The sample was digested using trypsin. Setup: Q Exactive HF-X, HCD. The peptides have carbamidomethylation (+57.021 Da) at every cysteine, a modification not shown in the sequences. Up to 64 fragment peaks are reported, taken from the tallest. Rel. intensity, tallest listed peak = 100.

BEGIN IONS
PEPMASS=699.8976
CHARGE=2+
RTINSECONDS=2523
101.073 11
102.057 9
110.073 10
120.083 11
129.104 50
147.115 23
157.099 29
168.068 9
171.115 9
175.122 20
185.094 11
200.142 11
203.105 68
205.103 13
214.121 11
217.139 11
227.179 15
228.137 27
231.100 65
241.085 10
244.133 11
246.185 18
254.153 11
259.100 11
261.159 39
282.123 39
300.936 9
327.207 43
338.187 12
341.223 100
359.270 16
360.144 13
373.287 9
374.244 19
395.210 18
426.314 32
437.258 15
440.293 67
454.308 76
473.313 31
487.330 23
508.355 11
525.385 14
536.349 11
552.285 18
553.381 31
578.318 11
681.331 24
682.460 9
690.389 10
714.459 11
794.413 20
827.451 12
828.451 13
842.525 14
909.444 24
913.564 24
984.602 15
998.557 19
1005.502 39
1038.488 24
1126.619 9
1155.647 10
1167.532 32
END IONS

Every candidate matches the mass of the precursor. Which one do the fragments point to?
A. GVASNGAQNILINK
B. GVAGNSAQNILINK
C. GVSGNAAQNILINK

C: GVSGNAAQNILINK. Count the b and y ions that match: 9 for A, 9 for B and 11 for C.

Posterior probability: 99%
Assignments: 129.10 = a2, 261.16 = y2, 157.10 = b2, 913.56 = y8, 147.12 = y1, 487.33 = y4, 374.24 = y3, 984.60 = y9, 842.53 = y7, 101.07 = immonium Q, 714.46 = y6, 244.13 = b3, 1155.65 = y11
Further peaks fit a co-eluting peptide: TEEEDLEDVYR (2+, m/z 699.32): 175.12 = y1, 231.10 = b2, 338.19 = y2, 360.14 = b3, 437.26 = y3, 552.29 = y4, 681.33 = y5, 794.41 = y6, 909.44 = y7, 1038.49 = y8, 1167.53 = y9